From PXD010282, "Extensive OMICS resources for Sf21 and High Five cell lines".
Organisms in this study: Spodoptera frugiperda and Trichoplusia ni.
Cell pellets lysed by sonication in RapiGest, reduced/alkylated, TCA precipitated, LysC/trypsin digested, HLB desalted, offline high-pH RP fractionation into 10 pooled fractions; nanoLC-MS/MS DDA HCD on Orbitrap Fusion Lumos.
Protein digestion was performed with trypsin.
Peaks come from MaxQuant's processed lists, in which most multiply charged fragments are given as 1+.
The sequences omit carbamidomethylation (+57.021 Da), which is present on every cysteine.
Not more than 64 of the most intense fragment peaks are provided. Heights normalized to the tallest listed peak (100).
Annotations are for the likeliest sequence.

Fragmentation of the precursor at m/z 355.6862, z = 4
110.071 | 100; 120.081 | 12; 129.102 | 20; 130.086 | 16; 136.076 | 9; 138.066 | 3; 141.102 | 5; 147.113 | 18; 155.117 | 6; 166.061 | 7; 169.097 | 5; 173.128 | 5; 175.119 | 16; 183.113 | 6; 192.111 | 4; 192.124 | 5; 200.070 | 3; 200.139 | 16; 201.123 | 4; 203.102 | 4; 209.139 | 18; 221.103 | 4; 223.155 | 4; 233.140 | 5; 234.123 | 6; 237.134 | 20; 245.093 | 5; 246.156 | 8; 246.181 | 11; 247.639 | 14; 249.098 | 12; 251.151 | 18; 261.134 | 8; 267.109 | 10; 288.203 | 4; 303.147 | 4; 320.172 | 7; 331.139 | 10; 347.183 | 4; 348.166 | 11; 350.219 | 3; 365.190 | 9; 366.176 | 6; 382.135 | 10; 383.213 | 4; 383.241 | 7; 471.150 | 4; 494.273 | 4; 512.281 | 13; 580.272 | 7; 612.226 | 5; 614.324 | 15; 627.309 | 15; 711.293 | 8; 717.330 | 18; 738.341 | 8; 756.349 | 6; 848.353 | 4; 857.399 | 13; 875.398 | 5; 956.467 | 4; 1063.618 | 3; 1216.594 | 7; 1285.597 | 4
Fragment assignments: [(147.113, "y1 +K"), (246.181, "y2 +V"), (383.241, "y3 +H"), (192.124, "y3 2+"), (512.281, "y4 +E"), (627.309, "y5 +D"), (756.349, "y6 +E"), (857.399, "y7 +T"), (956.467, "y8 +V"), (129.102, "y1-H2O"), (130.086, "y1-NH3"), (494.273, "y4-H2O"), (247.639, "y4-H2O 2+"), (738.341, "y6-H2O"), (348.166, "int EHV-H2O"), (350.219, "int LHV"), (365.190, "int NLH"), (366.176, "int EHV"), (382.135, "int DEH"), (110.071, "imm. H")]
Call: VNLHVTEDEHVK, 0.99
Modified residues: none | Formula: C61H98N18O21 | Calculated mass: 1418.7154 Da | Precursor error: +0.2 ppm | Bonds covered: 8 of 11 | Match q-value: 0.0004